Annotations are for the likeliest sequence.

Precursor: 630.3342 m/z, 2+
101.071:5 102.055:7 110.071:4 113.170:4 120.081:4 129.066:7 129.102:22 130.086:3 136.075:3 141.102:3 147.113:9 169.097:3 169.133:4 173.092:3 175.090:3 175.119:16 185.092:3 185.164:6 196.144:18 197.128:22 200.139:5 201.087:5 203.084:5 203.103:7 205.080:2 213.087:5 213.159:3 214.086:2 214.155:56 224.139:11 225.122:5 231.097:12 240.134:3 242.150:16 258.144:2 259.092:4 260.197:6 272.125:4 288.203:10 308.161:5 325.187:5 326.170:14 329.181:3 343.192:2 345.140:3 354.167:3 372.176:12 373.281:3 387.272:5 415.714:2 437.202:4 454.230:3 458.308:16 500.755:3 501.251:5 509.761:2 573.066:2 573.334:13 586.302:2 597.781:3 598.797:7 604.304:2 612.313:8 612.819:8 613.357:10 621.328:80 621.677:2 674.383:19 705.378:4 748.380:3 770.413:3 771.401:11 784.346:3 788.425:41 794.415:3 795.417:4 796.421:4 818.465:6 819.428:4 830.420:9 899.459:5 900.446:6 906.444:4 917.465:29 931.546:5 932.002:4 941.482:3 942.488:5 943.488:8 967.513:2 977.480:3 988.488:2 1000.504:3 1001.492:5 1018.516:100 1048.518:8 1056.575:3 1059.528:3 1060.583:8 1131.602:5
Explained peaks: 175.119 = y1 +R, 288.203 = y2 +I, 387.272 = y3 +V, 458.308 = y4 +A, 573.334 = y5 +D, 674.383 = y6 +T, 788.425 = y7 +N, 917.465 = y8 +E, 1018.516 = y9 +T, 509.761 = y9^2, 1131.602 = y10 +I, 242.150 = b2 +QI, 329.181 = y6-NH3^2, 770.413 = y7-H2O, 771.401 = y7-NH3, 899.459 = y8-H2O, 900.446 = y8-NH3, 1000.504 = y9-H2O, 1001.492 = y9-NH3, 500.755 = y9-H2O^2, 501.251 = y9-NH3^2, 224.139 = b2-H2O, 225.122 = b2-NH3, 325.187 = b3-H2O, 326.170 = b3-NH3, 454.230 = b4-H2O, 784.346 = b7-H2O, 101.071 = a1, 214.155 = a2, 621.328 = precursor-H2O^2, 185.164 = internal VI-CO, 203.103 = internal TE-CO, 213.087 = internal TE-H2O, 213.159 = internal VI, 231.097 = internal TE, 345.140 = internal TEN, 102.055 = immonium E
Assignment: QITENTDAVIR
Conf.: confident
Other possibilities: none found
Chemical formula: C52H90N16O20
Calculated monoisotopic mass: 1258.6517 Da
Precursor error: +1.7 ppm
Measured neutral mass: 1258.654 Da
Order not fixed by the main ion series: none

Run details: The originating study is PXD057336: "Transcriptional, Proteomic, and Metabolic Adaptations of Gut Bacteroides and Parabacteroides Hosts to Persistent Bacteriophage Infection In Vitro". Digestion: trypsin. Fragmentation: HCD; instrument: Orbitrap Exploris 480.